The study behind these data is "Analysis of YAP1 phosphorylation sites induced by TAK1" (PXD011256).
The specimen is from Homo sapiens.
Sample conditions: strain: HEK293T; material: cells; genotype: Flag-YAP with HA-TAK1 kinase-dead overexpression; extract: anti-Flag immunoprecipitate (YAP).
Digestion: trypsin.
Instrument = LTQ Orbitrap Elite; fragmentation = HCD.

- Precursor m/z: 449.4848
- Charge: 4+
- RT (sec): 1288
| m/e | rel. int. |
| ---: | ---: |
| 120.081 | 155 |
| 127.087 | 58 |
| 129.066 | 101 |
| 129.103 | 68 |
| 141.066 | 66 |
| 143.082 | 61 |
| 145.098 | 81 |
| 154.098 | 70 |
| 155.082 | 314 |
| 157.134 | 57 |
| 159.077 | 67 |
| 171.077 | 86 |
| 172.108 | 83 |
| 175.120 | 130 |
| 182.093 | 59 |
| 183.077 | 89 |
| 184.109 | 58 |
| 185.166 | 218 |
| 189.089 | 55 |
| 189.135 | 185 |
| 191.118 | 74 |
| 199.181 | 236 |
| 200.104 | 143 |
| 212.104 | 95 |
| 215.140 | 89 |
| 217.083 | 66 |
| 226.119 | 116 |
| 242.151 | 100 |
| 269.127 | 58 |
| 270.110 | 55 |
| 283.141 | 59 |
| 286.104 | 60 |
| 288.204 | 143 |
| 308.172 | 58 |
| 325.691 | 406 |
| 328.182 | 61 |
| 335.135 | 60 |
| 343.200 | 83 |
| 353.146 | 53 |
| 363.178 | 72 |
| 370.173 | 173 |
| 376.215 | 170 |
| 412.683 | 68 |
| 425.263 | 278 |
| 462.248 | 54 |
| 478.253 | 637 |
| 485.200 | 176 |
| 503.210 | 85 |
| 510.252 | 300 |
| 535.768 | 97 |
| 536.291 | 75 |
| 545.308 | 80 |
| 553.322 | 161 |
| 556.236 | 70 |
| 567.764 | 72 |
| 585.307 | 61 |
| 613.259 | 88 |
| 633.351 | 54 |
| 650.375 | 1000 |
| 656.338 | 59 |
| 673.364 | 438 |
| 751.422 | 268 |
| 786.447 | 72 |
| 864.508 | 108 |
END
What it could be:
- QASTDAGTAGALTPQHVR(+14.02) - high
Modified residues: methylation on R18; Elemental formula: C74H123N25O27; Theoretical neutral mass: 1793.9020 Da; Mass error: +4.5 ppm; Intensity explained: 56%; Backbone bonds with an ion: 9 of 17; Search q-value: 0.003; Protein match: Transcriptional coactivator YAP1 (YAP1, P46937); Taxon: Homo sapiens; Neutral mass: 1793.910 Da
Fragment assignments: 189.135 [y1], 288.204 [y2], 425.263 [y3], 553.322 [y4], 650.375 [y5], 325.691 [y5^2], 751.422 [y6], 376.215 [y6^2], 864.508 [y7], 200.104 [b2], 503.210 [b5], 536.291 [y4-NH3], 633.351 [y5-NH3], 182.093 [b2-H2O], 183.077 [b2-NH3], 269.127 [b3-H2O], 270.110 [b3-NH3], 370.173 [b4-H2O], 485.200 [b5-H2O], 556.236 [b6-H2O], 613.259 [b7-H2O], 172.108 [a2], 129.066 [internal AG], 141.066 [internal AS-H2O], 159.077 [internal AS], 171.077 [internal ST-H2O], 189.089 [internal ST], 215.140 [internal LT], 217.083 [internal TD], 226.119 [internal PQ], 242.151 [internal GAL], 343.200 [internal GALT], 363.178 [internal PQH], 462.248 [internal PQHV]